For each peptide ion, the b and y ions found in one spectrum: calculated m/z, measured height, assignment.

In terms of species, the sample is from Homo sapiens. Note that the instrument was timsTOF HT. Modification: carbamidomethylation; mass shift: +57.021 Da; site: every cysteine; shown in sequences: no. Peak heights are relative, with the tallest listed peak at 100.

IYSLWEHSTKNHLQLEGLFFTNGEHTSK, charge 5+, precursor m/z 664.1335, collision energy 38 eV
364.187	31	b3
437.207	52	y8(2+)
510.741	100	y9(2+)
601.294	42	y5
658.315	23	y6
663.350	43	b5
772.358	62	y7
790.391	43	y14(2+)
805.410	18	b13(2+)
869.439	63	b14(2+)
873.406	51	y8
1019.013	66	b17(2+)
1020.474	32	y9
1167.543	49	y10
1337.648	72	y12

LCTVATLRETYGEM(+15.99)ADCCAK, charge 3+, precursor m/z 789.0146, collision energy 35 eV
274.122	58	b2
375.170	53	b3
378.181	55	y3
436.159	68	y7(2+)
458.258	61	b8(2+)
474.238	40	b4
500.680	62	y8(2+)
522.779	67	b9(2+)
529.191	59	y9(2+)
538.211	30	y4
573.303	51	b10(2+)
653.238	37	y5
724.275	69	y6
747.867	60	b13(2+)
860.360	78	y14(2+)
871.311	31	y7
910.884	81	y15(2+)
914.416	74	b16(2+)
915.508	49	b8
946.403	64	y16(2+)
995.937	91	y17(2+)
1046.461	100	y18(2+)
1057.375	28	y9
1126.476	59	y19(2+)
1145.598	41	b10
1220.438	33	y10

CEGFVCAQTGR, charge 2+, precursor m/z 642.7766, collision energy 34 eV
290.081	40	b2
347.102	51	b3
461.247	94	y4
494.170	36	b4
532.284	47	y5
692.314	82	y6
753.269	58	b6
791.383	97	y7
938.451	48	y8
995.473	100	y9
1124.515	44	y10

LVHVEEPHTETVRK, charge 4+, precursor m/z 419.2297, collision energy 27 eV
303.214	58	y2
435.743	33	y7(2+)
449.287	24	b4
484.270	74	y8(2+)
503.330	61	y4
578.330	45	b5
613.312	61	y10(2+)
632.373	49	y5
707.372	30	b6
733.420	100	y6
870.479	20	y7
967.532	41	y8

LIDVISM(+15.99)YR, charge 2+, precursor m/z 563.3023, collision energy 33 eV
227.175	14	b2
338.182	14	y2
342.202	45	b3
441.271	7	b4
485.218	13	y3
554.355	19	b5
572.250	70	y4
685.334	34	y5
784.402	26	y6
788.422	9	b7
899.429	100	y7
1012.513	25	y8

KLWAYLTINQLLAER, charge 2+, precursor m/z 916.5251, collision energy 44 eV
375.199	84	y3
428.266	63	b3
488.283	67	y4
662.366	100	b5
843.468	79	y7
876.498	86	b7
956.552	83	y8
1057.600	54	y9
1170.684	86	y10
1404.785	70	y12
1590.864	44	y13

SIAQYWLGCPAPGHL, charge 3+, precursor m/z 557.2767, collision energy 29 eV
423.235	100	y4
494.272	32	y5
563.282	44	b5
591.325	28	y6
749.362	48	b6
751.356	70	y7
808.377	41	y8
921.461	38	y9

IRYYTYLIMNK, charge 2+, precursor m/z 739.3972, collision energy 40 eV
261.156	77	y2
392.196	19	y3
505.280	32	y4
596.319	26	b4
618.364	35	y5
697.367	32	b5
860.430	48	b6
973.514	100	b7
1086.598	26	b8
1217.639	32	b9
1331.682	20	b10

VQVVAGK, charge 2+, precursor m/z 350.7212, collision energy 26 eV
204.134	12	y2
228.134	25	b2
275.171	100	y3
327.203	20	b3
374.240	65	y4
426.271	6	b4
473.308	58	y5
601.367	36	y6